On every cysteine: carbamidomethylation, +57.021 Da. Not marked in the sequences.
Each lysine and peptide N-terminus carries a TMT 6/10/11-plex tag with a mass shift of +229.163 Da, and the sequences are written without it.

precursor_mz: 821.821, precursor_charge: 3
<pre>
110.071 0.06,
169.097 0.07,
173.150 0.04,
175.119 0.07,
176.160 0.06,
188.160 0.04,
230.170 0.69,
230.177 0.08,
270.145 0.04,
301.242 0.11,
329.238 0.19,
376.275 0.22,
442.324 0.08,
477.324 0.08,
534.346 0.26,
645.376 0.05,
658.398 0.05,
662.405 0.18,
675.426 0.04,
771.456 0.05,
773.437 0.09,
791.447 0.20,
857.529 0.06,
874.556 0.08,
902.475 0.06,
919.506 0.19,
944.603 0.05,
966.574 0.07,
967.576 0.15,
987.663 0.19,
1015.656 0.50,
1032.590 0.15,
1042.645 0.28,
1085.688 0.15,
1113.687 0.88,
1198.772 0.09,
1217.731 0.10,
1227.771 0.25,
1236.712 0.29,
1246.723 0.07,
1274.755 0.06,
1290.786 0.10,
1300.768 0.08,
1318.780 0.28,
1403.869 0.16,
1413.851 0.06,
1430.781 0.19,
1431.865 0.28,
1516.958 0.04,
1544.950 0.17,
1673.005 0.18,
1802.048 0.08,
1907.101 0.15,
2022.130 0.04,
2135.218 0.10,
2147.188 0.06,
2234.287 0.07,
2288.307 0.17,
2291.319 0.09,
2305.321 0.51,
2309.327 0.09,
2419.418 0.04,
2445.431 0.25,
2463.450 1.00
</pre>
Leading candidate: VLDTKW(ox)TLLQEQGTK, probability 0.90
Modified residues: oxidation on W6 | Intensity explained: 60% | Cleavages seen: 14 of 14 | Precursor neutral mass: 2462.441 Da
What each peak is: tag ion (230.17), a1+ (301.24), b1+ (329.24), y1+ (376.28), b2+ (442.32), y2+ (477.32), y3+ (534.35), y4-NH3+ (645.38), b4+ (658.40), y4+ (662.41), y5-H2O+ (773.44), y5+ (791.45), y6-NH3+ (902.48), y6+ (919.51), a5+ (987.66), b5+ (1015.66), y7+ (1032.59), b6+ (1217.73), y9+ (1246.72), a7+ (1290.79), b7-H2O+ (1300.77), b7+ (1318.78), a8+ (1403.87), b8-H2O+ (1413.85), y10-H2O+ (1430.78), b8+ (1431.87), a9+ (1516.96), b9+ (1544.95), b10+ (1673.01), b11+ (1802.05), y12+ (1907.10), y13+ (2022.13), y14+ (2135.22), prec+ (2463.45)

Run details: Origin (species): Homo sapiens. Experimental condition: material: esophageal biopsy; multiplexed: Barrett's esophagus, paired adjacent normal and non-Barrett's control biopsies. Digestion was done with trypsin. Which instrument? Q Exactive HF-X. Processing: isotope clusters collapsed and converted to charge 1; other peaks left as measured.